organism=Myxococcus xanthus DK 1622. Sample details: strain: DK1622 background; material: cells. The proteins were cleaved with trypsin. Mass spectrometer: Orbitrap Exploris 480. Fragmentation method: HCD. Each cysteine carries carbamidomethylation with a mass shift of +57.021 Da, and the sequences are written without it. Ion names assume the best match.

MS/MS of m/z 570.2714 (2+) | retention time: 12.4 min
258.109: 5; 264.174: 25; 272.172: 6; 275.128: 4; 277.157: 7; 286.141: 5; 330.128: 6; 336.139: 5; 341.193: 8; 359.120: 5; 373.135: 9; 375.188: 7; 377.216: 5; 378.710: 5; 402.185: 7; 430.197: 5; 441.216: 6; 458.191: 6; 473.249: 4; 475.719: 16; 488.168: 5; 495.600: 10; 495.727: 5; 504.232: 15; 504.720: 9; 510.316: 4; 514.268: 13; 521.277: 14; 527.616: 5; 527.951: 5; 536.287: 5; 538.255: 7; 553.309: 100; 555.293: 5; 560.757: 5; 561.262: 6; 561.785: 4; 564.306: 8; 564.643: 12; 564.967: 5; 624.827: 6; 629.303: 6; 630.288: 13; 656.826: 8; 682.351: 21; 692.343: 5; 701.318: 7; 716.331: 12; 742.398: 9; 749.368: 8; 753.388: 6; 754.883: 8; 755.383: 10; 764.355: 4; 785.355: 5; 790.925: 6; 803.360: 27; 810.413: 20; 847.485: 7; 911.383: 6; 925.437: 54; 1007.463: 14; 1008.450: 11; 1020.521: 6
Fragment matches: {"272.172": "y2", "553.309": "y5", "277.157": "y5++", "682.351": "y6", "753.388": "y7", "810.413": "y8", "925.437": "y9", "330.128": "b3", "458.191": "b5", "341.193": "y3-H2O", "536.287": "y5-NH3", "561.262": "precursor-H2O++", "258.109": "internal GAE", "373.135": "internal DGAE"}
ID: DVDGAEPPSPR (prob. 0.99)
Modifications: none | Formula: C47H74N14O19 | Calculated mass: 1138.5255 Da | Mass error: +2.4 ppm | Intensity explained: 38% | Backbone bonds with an ion: 6 of 10 | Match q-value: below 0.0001 | Residues the ladder does not order: D1-V2, P7-S9, P10-R11